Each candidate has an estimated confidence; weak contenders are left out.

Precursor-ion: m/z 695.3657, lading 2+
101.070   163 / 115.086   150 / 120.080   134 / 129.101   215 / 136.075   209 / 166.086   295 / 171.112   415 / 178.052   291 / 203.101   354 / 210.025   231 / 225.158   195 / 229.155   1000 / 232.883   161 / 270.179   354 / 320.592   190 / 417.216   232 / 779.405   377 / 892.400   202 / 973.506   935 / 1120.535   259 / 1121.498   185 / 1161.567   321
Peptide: VAVM[+15.9949]PPHIGDQPL, probable, 90%
Modified residues: oxidation on M4; Formula: C62H100N16O18S; Calculated mass: 1388.7122 Da; Cleavages seen: 5 of 12; Protein: Flavin reductase (NADPH) (BLVRB, P30043); Position in protein: 147-159; Organism: Homo sapiens; Residues the ladder does not order: V1-A2, H7-Q11, P12-L13
Fragment assignments:
101.07  imm Q
171.11  b2
229.16  y2
270.18  b3
417.22  b4
779.41  y7
973.51  y9
1120.54  y10
1161.57  b11

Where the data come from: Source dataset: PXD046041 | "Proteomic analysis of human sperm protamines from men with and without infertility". The biological source of the sample is Homo sapiens. Conditions of this sample: material: sperm; extract: acid-extracted protamines, gel bands of protamine 1 and 2. Protease for the digest: chymotrypsin. The mass spectrometer used for acquisition was Orbitrap Fusion Lumos.